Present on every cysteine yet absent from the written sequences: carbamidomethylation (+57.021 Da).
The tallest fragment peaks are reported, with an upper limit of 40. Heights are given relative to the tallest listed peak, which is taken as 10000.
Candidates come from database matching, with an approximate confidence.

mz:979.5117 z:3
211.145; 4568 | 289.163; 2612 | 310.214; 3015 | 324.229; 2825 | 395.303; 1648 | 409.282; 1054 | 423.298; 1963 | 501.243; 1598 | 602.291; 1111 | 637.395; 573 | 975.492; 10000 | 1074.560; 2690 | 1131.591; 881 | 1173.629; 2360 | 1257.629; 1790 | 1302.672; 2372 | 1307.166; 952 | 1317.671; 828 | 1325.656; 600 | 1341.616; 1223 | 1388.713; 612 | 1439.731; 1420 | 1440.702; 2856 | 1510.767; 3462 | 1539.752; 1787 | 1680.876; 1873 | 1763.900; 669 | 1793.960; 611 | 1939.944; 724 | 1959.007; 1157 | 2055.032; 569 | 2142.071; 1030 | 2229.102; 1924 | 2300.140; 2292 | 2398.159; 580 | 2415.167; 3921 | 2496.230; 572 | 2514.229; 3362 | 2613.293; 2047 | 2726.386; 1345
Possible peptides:
- LPLVVDASSCTLGIAHEVVPYLTPDNR | 0.99
Formula: C130H210N34O41S; Theoretical neutral mass: 2935.5113 Da; Share of listed intensity explained: 86%; Backbone bonds with an ion: 19 of 26; Protein match: D-lactate dehydrogenase (cytochrome) (SRIMR7_04535, A0ABY3YUR1); Protein's organism: Streptomyces rimosus
Explained peaks: 211.145 = b2, 289.163 = y2, 310.214 = int(PLV), 324.229 = b3, 395.303 = a4, 409.282 = int(PLVV), 423.298 = b4, 501.243 = y4, 602.291 = y5, 637.395 = b6, 975.492 = y8, 1074.560 = y9, 1173.629 = y10, 1257.629 = y23²⁺, 1302.672 = y11, 1307.166 = y24²⁺, 1439.731 = y12, 1510.767 = y13, 1680.876 = y15, 1763.900 = b17, 1793.960 = y16, 2055.032 = y18, 2142.071 = y19, 2229.102 = y20, 2300.140 = y21, 2398.159 = y22-NH3, 2415.167 = y22, 2496.230 = y23-H2O, 2514.229 = y23, 2613.293 = y24, 2726.386 = y25

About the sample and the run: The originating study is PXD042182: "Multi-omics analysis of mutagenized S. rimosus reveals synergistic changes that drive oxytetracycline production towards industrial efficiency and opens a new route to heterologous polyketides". Origin (species): Streptomyces rimosus subsp. rimosus. Glass-bead lysis in ammonium bicarbonate, trifluoroethanol, DTT/iodoacetamide, trypsin digestion, SepPak cleanup; nanoLC C18 67 min gradient on Q Exactive Plus, data-dependent top 10 HCD; MaxQuant label-free quantification. The sample: material: cells. Protein digestion was performed with trypsin. Charge deconvolution was applied to those fragments whose charge was readable.